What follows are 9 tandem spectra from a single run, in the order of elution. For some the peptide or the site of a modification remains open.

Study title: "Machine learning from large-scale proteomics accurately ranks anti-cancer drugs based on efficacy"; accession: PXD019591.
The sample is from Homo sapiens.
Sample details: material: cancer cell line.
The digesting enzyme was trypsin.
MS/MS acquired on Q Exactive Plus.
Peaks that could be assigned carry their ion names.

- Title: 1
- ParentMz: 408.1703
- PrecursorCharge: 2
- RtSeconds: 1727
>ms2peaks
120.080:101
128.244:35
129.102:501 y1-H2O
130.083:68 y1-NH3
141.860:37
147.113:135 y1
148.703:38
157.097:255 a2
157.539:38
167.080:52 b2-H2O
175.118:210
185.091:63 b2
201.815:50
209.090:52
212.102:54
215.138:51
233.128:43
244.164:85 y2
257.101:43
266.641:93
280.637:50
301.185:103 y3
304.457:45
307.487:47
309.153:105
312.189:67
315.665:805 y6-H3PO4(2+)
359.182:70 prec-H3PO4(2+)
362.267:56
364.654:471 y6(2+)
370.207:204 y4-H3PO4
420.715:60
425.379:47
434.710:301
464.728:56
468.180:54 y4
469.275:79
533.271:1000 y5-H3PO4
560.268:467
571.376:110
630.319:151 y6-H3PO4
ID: SPYS(+79.97)GPK
Estimated confidence: 0.99
Also possible: none close
Modified residues: phosphorylation on S4 | Share of listed intensity explained: 63% | Protein's organism: Homo sapiens | Order taken from the database: none

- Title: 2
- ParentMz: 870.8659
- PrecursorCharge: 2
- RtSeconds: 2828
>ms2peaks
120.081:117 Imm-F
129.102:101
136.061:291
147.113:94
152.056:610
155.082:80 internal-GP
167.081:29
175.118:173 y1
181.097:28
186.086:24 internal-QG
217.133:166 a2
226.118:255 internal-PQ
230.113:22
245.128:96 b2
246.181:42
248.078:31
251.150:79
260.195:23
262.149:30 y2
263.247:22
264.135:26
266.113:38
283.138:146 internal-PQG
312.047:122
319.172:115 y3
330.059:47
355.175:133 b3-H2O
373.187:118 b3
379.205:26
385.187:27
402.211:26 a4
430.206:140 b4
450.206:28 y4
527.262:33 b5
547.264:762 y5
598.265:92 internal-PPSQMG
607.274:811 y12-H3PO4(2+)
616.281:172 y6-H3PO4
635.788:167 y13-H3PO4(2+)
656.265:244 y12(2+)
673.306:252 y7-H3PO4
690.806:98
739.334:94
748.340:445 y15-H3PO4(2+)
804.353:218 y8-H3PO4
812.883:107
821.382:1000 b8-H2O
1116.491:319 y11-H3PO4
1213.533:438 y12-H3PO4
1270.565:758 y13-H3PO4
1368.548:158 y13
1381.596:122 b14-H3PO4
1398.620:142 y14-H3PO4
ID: FPQGPPSQMGS(+79.97)PMGSR
Estimated confidence: 0.99
Also possible: none close
Modified residues: phosphorylation on S11 | Share of listed intensity explained: 80% | Protein's organism: Homo sapiens | Order taken from the database: F1-P2, P6-S11

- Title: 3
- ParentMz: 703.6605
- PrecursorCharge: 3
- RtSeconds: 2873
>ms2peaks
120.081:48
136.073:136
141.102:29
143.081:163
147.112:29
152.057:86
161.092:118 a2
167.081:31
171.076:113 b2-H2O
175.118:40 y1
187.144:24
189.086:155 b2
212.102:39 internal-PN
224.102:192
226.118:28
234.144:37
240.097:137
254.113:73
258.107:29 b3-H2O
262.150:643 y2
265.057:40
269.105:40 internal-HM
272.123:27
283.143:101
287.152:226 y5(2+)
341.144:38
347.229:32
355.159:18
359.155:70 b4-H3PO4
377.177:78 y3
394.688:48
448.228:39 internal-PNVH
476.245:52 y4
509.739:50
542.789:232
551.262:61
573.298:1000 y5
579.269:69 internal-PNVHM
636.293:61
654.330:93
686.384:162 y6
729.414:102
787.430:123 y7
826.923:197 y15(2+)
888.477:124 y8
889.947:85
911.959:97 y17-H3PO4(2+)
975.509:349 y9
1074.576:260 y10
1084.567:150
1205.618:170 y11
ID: STST(+79.97)PNVHMVSTTLPVDSR
Estimated confidence: 0.65
Also possible: STS(+79.97)TPNVHMVSTTLPVDSR (0.30)
Protein's organism: Homo sapiens

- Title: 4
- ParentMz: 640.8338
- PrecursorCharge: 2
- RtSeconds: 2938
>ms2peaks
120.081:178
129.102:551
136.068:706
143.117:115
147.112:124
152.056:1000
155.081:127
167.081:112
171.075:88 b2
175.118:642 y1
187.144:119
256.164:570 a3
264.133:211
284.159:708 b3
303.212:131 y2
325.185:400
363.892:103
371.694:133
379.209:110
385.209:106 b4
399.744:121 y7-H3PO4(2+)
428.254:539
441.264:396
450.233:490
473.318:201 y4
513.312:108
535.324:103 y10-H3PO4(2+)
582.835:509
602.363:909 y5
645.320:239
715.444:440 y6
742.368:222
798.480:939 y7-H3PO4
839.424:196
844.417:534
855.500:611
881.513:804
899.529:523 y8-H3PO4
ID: (+42.01)-AGITT(+79.97)IEAVKR
Estimated confidence: 0.99
Also possible: none close
Modified residues: acetylation on the N-terminus and phosphorylation on T5 | Share of listed intensity explained: 39% | Order taken from the database: A1-G2, A8-V9

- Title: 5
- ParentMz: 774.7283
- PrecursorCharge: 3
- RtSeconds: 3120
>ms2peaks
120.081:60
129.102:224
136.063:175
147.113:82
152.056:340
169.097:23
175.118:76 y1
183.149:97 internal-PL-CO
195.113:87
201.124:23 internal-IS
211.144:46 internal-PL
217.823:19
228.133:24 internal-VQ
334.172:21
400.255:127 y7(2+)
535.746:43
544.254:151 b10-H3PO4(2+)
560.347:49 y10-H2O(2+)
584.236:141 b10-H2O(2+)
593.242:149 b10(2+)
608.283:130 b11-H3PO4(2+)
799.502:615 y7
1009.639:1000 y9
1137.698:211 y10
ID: SRSES(+79.97)DSEKVQPLPISTIIR
Estimated confidence: 0.20
Also possible: SRSESDS(+79.97)EKVQPLPISTIIR (0.15); S(+79.97)RSESDSEKVQPLPISTIIR (0.15); SRS(+79.97)ESDSEKVQPLPISTIIR (0.15); anything else (0.35)

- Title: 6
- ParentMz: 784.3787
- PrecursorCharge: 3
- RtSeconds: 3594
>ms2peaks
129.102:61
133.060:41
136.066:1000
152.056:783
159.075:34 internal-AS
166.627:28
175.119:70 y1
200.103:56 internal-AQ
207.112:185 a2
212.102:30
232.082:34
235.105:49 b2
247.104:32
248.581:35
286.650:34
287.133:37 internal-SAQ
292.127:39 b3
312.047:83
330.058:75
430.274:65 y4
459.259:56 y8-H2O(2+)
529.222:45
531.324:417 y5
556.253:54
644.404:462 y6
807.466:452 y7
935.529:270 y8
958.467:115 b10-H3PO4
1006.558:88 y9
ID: YAGALRAS(+79.97)GEMASAQYITAALR
Estimated confidence: 0.80
Also possible: YAGALRASGEMAS(+79.97)AQYITAALR (0.10)
Protein's organism: Homo sapiens

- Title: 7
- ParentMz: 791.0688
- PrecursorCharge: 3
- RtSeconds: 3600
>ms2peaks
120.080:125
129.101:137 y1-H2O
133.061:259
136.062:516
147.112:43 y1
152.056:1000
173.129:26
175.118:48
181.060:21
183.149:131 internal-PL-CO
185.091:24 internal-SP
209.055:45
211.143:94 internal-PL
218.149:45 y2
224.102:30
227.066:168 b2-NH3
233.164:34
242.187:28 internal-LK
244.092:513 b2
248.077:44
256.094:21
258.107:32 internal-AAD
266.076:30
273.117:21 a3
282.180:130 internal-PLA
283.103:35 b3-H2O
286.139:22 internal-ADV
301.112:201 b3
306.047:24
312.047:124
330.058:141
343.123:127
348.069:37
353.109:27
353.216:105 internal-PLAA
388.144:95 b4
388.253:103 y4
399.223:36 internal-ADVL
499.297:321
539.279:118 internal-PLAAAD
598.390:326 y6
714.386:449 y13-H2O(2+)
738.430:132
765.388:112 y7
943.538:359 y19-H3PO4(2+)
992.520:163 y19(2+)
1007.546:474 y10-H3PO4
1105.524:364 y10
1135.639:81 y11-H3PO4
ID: DQGSPLAAADVLKPQDS(+79.97)PLGLAK
Estimated confidence: 0.90
Also possible: none close
Modified residues: phosphorylation on S17 | Share of listed intensity explained: 58% | Protein's organism: Homo sapiens | Order taken from the database: D1-Q2, P5-K13, P14-D16, P18-L19, G20-L21

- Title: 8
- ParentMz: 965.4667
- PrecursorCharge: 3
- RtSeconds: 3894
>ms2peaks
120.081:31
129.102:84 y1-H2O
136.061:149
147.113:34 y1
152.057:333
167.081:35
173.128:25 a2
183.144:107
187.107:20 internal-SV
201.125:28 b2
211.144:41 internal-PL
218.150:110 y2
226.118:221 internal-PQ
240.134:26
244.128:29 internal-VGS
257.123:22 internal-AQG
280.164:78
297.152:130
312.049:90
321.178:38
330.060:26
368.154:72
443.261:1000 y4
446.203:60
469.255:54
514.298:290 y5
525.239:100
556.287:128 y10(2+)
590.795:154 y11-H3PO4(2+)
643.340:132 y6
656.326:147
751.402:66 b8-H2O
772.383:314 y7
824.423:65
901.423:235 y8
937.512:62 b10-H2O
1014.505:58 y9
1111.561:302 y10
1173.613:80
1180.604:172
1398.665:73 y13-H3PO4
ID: LSAQGQAISVVGSLSSMS(+79.97)PLEEEAPQAK
Estimated confidence: 0.80
Also possible: LSAQGQAISVVGSLSS(+79.97)MSPLEEEAPQAK (0.05); anything else (0.15)
Protein's organism: Homo sapiens

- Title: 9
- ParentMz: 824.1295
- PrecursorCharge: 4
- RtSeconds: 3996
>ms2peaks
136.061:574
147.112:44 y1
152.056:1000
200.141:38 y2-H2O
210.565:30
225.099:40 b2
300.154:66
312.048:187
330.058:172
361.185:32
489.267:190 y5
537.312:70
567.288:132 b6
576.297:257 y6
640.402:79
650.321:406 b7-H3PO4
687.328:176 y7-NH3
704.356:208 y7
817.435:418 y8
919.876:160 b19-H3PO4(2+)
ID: HSVTAAT(+79.97)PPPS(+79.97)PTSGESGDLLSNLLQSPSSAK
Estimated confidence: 0.40
Also possible: HSVTAAT(+79.97)PPPSPTS(+79.97)GESGDLLSNLLQSPSSAK (0.10); HSVTAAT(+79.97)PPPSPTSGES(+79.97)GDLLSNLLQSPSSAK (0.10); HSVTAAT(+79.97)PPPSPTSGESGDLLS(+79.97)NLLQSPSSAK (0.05); anything else (0.35)